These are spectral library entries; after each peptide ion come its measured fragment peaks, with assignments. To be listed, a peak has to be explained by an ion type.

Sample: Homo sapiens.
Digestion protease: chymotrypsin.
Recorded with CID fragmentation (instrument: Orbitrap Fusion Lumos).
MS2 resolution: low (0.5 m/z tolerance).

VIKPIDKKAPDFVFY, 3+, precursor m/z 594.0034
[182.4,96] "y1" | [329.4,478] "y2" | [497.7,78] "b9 2+" | [558.2,287] "y9 2+" | [575.5,175] "y4" | [666.6,185] "b6" | [667.7,78] "b6 isotope" | [720.5,94] "y12 2+" | [726.5,999] "b13 2+" | [784.9,500] "y13 2+"
[799.9,727] "b14 2+"
Match probability: 0.99